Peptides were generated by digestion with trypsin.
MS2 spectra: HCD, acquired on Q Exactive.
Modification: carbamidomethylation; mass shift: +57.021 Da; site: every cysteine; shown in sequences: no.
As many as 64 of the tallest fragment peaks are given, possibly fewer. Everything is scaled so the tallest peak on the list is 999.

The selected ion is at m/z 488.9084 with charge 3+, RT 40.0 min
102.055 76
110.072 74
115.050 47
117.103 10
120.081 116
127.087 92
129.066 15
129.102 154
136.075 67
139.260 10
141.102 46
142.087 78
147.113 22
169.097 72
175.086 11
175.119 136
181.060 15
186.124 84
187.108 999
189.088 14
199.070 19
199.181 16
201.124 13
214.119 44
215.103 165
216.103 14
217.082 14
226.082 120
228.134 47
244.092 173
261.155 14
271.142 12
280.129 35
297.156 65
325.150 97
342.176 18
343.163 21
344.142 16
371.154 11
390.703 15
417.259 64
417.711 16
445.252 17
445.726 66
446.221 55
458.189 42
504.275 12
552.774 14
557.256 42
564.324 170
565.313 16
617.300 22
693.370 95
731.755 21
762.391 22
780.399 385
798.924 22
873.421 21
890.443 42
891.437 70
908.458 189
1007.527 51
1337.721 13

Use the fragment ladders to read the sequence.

The neutral mass calculated from the precursor m/z 488.9084 and charge 3+ is 1463.703 Da.

y ladder as read from the C-terminus, with water plus a proton (19.018) as the base:
y1 175.119: +156.101 = R
y? 417.259: +242.140 = a mass that would fit E + L/I, or K + N
y? 564.324: +147.065 = F
y? 693.370: +129.046 = E
y? 780.399: +87.029 = S
y? 908.458: +128.059 = Q
y? 1007.527: +99.069 = V
Spacing between the final y ion and MH+: 457.18 = a stretch that the mass alone does not identify

The b series is read from the N-terminus and starts from a proton (1.007):
b2 215.103: +214.096 = a mass that would fit D + V
b3 344.142: +129.039 = E
b4 458.189: +114.047 = N
b5 557.256: +99.067 = V

Reading, N- to C-terminus: [gap 214.096]ENVQSEF[gap 242.140]R (unresolved stretches are given as masses).

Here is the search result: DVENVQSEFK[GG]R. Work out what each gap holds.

214.096 = DV (calculated 214.095)
242.140 = K[GG] (calculated 242.138)
Total: 1463.700 Da calculated, 1463.703 Da from the precursor.

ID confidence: 99%
Interpreted peaks:
102.055	imm(E)
120.081	imm(F)
175.119	y1
186.124	internal NV-CO
187.108	a2
189.088	internal SE-CO
199.070	internal SE-H2O
214.119	internal NV
215.103	b2
217.082	internal SE
226.082	internal EN-H2O
228.134	internal VQ
244.092	internal EN
325.150	internal VEN-H2O
342.176	internal NVQ
343.163	internal VEN
344.142	b3
390.703	y5^2
417.259	y2
445.726	y6-H2O^2
446.221	y6-NH3^2
458.189	b4
552.774	y8-NH3^2
557.256	b5
564.324	y3
617.300	y9-NH3^2
693.370	y4
762.391	y5-H2O
780.399	y5
890.443	y6-H2O
891.437	y6-NH3
908.458	y6
1007.527	y7